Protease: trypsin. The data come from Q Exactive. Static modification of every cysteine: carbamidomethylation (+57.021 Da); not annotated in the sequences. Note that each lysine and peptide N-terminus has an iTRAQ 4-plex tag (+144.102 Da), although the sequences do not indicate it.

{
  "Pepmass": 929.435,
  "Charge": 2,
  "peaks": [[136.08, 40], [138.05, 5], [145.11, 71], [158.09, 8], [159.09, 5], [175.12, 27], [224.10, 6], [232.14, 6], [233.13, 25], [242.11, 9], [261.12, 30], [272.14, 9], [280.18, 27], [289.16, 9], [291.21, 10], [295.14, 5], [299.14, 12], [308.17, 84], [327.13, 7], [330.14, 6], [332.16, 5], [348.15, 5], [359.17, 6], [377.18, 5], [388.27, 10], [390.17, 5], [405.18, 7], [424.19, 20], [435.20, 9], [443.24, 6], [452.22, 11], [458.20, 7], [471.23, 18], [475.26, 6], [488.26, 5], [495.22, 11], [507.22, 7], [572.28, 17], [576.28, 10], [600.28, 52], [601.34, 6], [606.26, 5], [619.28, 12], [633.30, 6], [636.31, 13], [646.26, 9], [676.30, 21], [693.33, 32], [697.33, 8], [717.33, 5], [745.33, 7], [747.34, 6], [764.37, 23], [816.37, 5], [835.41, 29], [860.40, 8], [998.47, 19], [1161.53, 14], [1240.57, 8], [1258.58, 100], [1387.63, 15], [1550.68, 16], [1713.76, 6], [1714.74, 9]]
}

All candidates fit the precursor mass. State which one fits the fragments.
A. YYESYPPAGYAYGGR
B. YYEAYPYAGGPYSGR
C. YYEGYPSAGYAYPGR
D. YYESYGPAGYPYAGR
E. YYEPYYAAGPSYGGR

The answer is YYEPYYAAGPSYGGR, option E.

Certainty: almost certain, 99%
Matched peaks: {"136.08": "immonium Y", "145.11": "tag ion", "158.09": "y1-NH3", "175.12": "y1", "224.10": "internal GPS-H2O", "232.14": "y2", "233.13": "internal PY-CO", "242.11": "internal GPS", "261.12": "internal PY", "272.14": "y3-NH3", "280.18": "a1", "289.16": "y3", "299.14": "internal YY-CO", "308.17": "b1", "327.13": "internal YY", "330.14": "internal PSY-H2O", "348.15": "internal PSY", "390.17": "internal YEP", "405.18": "internal GPSY", "424.19": "internal PYY", "435.20": "y4-NH3", "443.24": "a2", "452.22": "y4", "471.23": "b2", "495.22": "internal PYYA", "572.28": "a3", "600.28": "b3", "619.28": "y6-NH3", "636.31": "y6", "676.30": "y7-NH3", "693.33": "y7", "697.33": "b4", "747.34": "y8-NH3", "764.37": "y8", "835.41": "y9", "860.40": "b5", "998.47": "y10", "1161.53": "y11", "1240.57": "y12-H2O", "1258.58": "y12", "1387.63": "y13", "1550.68": "y14"}